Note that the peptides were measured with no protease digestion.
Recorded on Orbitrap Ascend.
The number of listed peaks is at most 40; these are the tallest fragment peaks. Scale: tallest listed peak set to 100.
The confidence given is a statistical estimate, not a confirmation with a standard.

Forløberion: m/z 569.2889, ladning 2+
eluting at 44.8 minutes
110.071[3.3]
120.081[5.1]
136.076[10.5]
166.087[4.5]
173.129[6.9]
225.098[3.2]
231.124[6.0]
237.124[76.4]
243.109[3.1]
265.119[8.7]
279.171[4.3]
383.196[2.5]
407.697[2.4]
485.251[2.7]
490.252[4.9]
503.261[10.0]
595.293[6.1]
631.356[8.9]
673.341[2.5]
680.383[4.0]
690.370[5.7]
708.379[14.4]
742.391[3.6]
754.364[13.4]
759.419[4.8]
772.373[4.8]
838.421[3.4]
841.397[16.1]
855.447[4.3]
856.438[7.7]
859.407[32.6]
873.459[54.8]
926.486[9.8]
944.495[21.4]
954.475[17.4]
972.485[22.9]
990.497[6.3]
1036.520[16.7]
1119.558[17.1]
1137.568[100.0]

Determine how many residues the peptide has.
A total of 9 residues.

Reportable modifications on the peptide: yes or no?
None.

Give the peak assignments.
* 166.087 = y1+
* 279.171 = y2+
* 503.261 = y4+
* 631.356 = y5+
* 759.419 = y6+
* 873.459 = y7+
* 1036.520 = y8+
* 265.119 = b2+
* 772.373 = b6+
* 859.407 = b7+
* 972.485 = b8+
* 485.251 = y4-H2O+
* 742.391 = y6-NH3+
* 855.447 = y7-H2O+
* 856.438 = y7-NH3+
* 754.364 = b6-H2O+
* 841.397 = b7-H2O+
* 954.475 = b8-H2O+
* 237.124 = a2+
* 944.495 = a8+
* 1137.568 = precursor+
* 225.098 = int HS
* 243.109 = int NQ
* 110.071 = imm. H
* 120.081 = imm. F
* 136.076 = imm. Y

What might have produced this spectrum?
* TYNQKHSLF	confident

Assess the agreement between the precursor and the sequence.
Referenced to the computed m/z of 569.2880, the error is +1.6 ppm.

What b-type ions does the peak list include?
b2, b6, b7 and b8.